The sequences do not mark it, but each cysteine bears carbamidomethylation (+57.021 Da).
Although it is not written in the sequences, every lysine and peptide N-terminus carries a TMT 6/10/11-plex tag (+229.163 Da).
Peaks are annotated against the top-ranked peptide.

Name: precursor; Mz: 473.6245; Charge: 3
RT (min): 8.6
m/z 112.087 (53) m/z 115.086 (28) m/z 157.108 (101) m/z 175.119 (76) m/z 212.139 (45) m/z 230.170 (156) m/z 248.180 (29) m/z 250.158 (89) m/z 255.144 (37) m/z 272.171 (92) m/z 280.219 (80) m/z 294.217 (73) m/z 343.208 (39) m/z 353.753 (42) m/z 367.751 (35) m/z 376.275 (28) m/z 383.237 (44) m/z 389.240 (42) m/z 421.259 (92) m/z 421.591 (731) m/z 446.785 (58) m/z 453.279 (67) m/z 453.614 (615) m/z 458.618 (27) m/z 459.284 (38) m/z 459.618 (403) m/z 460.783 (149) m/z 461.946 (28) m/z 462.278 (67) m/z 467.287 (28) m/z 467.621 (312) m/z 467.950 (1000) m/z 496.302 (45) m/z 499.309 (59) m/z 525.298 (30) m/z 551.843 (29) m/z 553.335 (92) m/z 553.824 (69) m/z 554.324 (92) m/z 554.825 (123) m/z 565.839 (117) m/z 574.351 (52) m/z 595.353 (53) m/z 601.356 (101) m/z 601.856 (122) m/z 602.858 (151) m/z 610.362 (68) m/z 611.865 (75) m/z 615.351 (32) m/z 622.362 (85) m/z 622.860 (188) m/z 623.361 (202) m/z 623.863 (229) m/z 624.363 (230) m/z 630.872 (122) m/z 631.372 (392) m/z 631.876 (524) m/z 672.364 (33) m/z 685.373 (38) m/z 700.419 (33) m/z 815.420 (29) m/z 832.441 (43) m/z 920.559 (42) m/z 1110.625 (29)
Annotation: 175.119 y1 +R; 272.171 y2 +P; 499.309 y4 +AR; 250.158 y4 2+; 685.373 y6 +GE; 832.441 y7 +F; 294.217 b1 2+ +K; 367.751 b2 2+ +F; 920.559 b4 +GE; 460.783 b4 2+; 496.302 b5 2+ +A; 574.351 b6 2+ +R; 157.108 y1-H2O; 255.144 y2-NH3; 815.420 y7-NH3; 565.839 b6-NH3 2+; 467.621 precursor-H2O 3+; 467.950 precursor-NH3 3+; 112.087 immonium R-NH3; 230.170 cleaved tag
Candidate sequences:
1. KFGEARPR (prob. 0.99)
Modifications: only the fixed ones; Elemental formula: C58[13C]8H109N17[15N]2O15; Error: -3.0 ppm; Protein's organism: Chaetomium thermophilum; Precursor neutral mass: 1417.852 Da

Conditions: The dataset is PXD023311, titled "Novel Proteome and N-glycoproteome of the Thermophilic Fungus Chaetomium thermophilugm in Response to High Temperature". The sample material stems from Thermochaetoides thermophila. Recorded for this sample: strain: CGMCC 3.17990; material: mycelium; medium: CCM medium; time: 3 days growth; temperature: 30, 50 and 55 °C mixed in one TMT set; fraction: 16. Proteolytic enzyme: trypsin. The instrument was Q Exactive Plus, and the fragmentation method was HCD.